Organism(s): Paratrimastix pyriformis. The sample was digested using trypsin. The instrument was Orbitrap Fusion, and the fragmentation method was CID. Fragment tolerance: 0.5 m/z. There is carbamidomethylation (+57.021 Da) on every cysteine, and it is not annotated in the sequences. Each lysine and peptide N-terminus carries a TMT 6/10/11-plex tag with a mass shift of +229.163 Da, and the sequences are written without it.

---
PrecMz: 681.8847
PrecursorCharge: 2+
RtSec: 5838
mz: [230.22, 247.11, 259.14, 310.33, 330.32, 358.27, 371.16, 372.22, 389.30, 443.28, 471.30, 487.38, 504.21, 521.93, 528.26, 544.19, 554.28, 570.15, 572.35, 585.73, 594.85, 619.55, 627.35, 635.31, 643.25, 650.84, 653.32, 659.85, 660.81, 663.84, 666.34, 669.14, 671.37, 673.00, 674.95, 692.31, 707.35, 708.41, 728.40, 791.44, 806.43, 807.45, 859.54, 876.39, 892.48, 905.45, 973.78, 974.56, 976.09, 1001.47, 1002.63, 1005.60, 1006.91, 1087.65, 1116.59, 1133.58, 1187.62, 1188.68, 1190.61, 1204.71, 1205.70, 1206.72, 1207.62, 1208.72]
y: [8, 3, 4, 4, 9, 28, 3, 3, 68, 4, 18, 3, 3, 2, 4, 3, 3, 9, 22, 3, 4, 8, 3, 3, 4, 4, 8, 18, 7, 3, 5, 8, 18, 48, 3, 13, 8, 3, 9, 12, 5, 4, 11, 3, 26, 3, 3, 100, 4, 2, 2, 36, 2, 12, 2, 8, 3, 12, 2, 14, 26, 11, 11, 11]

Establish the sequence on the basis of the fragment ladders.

Since the precursor at m/z 681.8847 has charge 2+, its neutral mass is 1361.755 Da.

Beginning at water plus a proton (19.018), read the y ions from the C-terminus:
y 389.30: +370.28 = an unassigned stretch
y 504.21: +114.91 = D
y 635.31: +131.10 = M
y 692.31: +57.00 = G
y 791.44: +99.13 = V
y 892.48: +101.04 = T
y 1005.60: +113.12 = L/I
Gap between the last y ion and the whole peptide (MH+): 357.16 = Q with the terminal +229.16

From the N-terminus, the b series, with one proton (1.007) as its origin:
b1 358.27: +357.26 = Q with the terminal +229.16
b2 471.30: +113.03 = L/I
b3 572.35: +101.05 = T
b4 671.37: +99.02 = V
b5 728.40: +57.03 = G
b6 859.54: +131.14 = M
b7 974.56: +115.02 = D
b8 1087.65: +113.09 = L/I
b9 1188.68: +101.03 = T
Mass difference, last b ion to MH+ minus H2O: 156.07 = R

matched_peptide = QLTVGMDLTR; calculated_mass = 1361.754 Da. Caveat: nothing in these steps tells L from I.

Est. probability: 99%
Matched peaks: b7 974.56; y3 389.30; precursor-18^2 673.00; y9 1005.60; b1 358.27; y8 892.48; b3 572.35; b2 471.30; b4 671.37; y6 692.31; y7 791.44; b8 1087.65; b9 1188.68; b6 859.54; b5 728.40; a1 330.32; a2 443.28; y2-17 259.14; y4 504.21; y3-17 372.22; y4-17 487.38; y5 635.31